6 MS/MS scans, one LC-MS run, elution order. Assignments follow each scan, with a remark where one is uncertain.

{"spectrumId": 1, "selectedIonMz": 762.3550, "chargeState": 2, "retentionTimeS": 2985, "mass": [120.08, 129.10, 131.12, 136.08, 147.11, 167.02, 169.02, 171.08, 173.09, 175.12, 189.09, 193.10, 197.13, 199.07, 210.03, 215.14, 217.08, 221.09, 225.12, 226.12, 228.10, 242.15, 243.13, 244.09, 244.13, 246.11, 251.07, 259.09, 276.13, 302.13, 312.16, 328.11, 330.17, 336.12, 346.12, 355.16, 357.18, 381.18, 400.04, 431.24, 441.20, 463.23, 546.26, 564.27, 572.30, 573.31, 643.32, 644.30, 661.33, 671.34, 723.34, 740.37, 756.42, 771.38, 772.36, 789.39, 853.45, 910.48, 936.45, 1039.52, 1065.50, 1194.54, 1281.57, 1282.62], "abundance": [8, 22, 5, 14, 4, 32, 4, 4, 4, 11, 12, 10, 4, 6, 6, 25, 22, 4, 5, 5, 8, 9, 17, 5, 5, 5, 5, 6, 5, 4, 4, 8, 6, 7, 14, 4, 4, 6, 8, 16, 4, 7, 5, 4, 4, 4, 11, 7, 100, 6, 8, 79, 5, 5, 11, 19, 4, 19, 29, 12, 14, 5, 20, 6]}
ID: LESEEFQPTGSSGR
ID confidence: 99%
Backbone bonds with an ion: 9 of 13
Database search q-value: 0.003
Termini: one end was not made by the enzyme
Order taken from the database: L1-E2, G10-G13
Assigned peaks: 175.12 = y1; 463.23 = y5; 564.27 = y6; 661.33 = y7; 789.39 = y8; 936.45 = y9; 1065.50 = y10; 1194.54 = y11; 1281.57 = y12; 243.13 = b2; 330.17 = b3; 546.26 = y6-H2O; 643.32 = y7-H2O; 644.30 = y7-NH3; 771.38 = y8-H2O; 772.36 = y8-NH3; 225.12 = b2-H2O; 312.16 = b3-H2O; 441.20 = b4-H2O; 215.14 = a2; 189.09 = internal ES-CO; 199.07 = internal ES-H2O; 217.08 = internal ES; 226.12 = internal QP; 228.10 = internal TGS-H2O; 246.11 = internal TGS; 259.09 = internal EE; 276.13 = internal FQ; 328.11 = internal ESE-H2O; 346.12 = internal ESE; 120.08 = imm F

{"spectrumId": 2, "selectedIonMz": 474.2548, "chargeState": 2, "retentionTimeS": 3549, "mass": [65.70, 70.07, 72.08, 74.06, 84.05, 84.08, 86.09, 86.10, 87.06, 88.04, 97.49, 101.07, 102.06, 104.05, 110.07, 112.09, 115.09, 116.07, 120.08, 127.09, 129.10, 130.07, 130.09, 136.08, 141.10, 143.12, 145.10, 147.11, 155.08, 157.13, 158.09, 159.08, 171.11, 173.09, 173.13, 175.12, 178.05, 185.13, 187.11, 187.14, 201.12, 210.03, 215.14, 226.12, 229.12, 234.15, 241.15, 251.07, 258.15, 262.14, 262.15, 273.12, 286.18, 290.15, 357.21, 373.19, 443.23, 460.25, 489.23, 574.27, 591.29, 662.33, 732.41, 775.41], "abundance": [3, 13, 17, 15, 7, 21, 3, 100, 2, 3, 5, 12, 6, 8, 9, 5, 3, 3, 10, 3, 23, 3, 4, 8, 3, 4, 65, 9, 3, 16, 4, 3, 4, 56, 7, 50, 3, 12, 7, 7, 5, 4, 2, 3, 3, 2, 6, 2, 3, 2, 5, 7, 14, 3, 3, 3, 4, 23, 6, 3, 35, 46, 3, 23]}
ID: unknown

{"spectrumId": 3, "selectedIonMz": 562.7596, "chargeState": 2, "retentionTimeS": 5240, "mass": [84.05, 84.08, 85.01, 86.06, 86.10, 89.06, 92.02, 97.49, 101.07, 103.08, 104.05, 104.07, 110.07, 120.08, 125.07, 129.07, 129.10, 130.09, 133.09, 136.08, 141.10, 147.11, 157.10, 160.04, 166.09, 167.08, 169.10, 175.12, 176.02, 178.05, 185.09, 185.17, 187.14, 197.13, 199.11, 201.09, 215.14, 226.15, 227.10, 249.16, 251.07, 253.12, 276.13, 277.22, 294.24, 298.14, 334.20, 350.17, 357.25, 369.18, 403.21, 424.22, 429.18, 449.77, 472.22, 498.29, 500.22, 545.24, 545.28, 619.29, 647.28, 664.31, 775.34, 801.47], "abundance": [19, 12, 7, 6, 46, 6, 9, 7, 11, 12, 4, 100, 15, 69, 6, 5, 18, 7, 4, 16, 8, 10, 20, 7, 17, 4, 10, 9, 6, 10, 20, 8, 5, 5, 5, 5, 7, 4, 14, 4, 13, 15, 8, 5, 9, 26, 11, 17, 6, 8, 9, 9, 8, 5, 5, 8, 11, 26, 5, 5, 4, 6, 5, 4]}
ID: APEAMFQPSF
ID confidence: 99%
Backbone bonds with an ion: 8 of 9
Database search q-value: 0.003
Termini: one end was not made by the enzyme
Order taken from the database: A1-P2
Assigned peaks: 166.09 = y1; 253.12 = y2; 350.17 = y3; 169.10 = b2; 298.14 = b3; 369.18 = b4; 500.22 = b5; 647.28 = b6; 775.34 = b7; 141.10 = a2; 472.22 = a5; 619.29 = a6; 429.18 = internal PEAM; 84.05 = imm E-H2O; 101.07 = imm Q; 104.05 = imm M; 120.08 = imm F

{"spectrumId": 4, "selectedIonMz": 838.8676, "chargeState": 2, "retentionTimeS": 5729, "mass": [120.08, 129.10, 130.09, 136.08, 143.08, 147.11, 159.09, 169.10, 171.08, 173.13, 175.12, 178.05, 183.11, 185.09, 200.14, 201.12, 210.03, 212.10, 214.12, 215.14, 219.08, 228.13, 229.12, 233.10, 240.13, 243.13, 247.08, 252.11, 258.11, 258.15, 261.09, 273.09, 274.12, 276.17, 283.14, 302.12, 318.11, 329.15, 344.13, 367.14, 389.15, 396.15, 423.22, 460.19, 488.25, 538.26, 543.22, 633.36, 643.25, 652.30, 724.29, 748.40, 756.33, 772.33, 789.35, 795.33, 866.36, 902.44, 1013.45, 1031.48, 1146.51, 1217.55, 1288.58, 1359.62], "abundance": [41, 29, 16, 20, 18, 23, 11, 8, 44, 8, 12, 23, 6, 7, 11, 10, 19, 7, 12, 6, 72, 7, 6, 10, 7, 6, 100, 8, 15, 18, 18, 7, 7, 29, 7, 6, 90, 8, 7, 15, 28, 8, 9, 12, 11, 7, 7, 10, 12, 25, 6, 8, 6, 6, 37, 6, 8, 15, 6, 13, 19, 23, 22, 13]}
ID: MEYFQDDLFPDTR
ID confidence: 55%
Alternatives: MDAAPVWDGEMPETK (5%); anything else (40%)
The evidence is split between these peptides.
Assigned peaks (best match): 175.12 = y1; 276.17 = y2; 488.25 = y4; 748.40 = y6; 261.09 = b2; 233.10 = a2; 120.08 = imm F; 136.08 = imm Y

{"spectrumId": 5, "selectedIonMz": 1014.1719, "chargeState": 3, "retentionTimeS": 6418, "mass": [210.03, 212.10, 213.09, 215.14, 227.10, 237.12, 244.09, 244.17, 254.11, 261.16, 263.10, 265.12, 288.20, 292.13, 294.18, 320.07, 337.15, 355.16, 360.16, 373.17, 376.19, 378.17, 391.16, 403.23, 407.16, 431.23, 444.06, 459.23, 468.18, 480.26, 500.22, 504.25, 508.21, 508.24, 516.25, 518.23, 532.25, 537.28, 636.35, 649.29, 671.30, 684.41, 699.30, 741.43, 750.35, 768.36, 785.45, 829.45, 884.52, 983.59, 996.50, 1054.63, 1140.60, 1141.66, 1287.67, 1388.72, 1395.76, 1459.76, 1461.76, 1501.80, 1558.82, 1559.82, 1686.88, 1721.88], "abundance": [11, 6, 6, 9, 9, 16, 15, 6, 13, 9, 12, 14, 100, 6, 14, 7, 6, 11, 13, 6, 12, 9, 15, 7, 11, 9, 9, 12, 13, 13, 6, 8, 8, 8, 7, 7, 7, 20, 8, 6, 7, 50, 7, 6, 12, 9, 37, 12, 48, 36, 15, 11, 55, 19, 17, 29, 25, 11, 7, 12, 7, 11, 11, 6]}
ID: TYQDFLIPSGTYYGGGM(+15.99)STVVTPIADIR picked at isotope +2
ID confidence: 85%
Alternatives: TYQDFLIP(+15.99)SGTYYGGGMSTVVTPIADIR picked at isotope +2 (5%)
The doubt is over which residue is modified.
Backbone bonds with an ion: 10 of 27
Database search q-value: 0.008
Order taken from the database: T1-Y2, Q3-D4, F5-L6, I7-T19, I24-A25, I27-R28
Assigned peaks (best match): 288.20 = y2; 403.23 = y3; 294.18 = y5^2; 684.41 = y6; 785.45 = y7; 884.52 = y8; 983.59 = y9; 265.12 = b2; 508.21 = b4; 768.36 = b6; 750.35 = b6-H2O; 237.12 = a2; 376.19 = internal DFL; 391.16 = internal QDF; 407.16 = internal YQD; 504.25 = internal QDFL

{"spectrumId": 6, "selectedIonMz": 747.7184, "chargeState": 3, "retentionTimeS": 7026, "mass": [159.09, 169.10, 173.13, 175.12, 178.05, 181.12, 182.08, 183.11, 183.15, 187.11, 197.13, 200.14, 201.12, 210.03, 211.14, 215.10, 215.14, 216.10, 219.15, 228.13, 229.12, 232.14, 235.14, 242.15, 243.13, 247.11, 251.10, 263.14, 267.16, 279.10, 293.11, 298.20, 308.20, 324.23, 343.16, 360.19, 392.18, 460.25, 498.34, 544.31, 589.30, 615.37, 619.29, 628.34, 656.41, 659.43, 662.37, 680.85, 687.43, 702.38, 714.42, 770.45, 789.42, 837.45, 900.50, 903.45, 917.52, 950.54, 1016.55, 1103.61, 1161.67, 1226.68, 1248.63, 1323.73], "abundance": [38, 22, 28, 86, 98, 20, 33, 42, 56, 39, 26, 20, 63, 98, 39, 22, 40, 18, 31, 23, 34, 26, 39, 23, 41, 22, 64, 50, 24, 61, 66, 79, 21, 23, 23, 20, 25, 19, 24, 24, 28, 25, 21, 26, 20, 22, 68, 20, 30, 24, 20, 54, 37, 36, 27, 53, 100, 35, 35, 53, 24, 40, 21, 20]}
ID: DVQFEEGLPPILNSLEVEGR
ID confidence: 99%
Backbone bonds with an ion: 12 of 19
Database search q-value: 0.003
Termini: one end was not made by the enzyme
Order taken from the database: D1-V2, F4-L8, P10-I11, V17-E18
Assigned peaks: 175.12 = y1; 232.14 = y2; 460.25 = y4; 589.30 = y5; 702.38 = y6; 789.42 = y7; 903.45 = y8; 1016.55 = y9; 1226.68 = y11; 1323.73 = y12; 662.37 = y12^2; 215.10 = b2; 343.16 = b3; 187.11 = a2; 308.20 = internal LPP; 324.23 = internal PIL

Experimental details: Proteolysis: trypsin. Acquisition details: instrument Q Exactive, fragmentation HCD.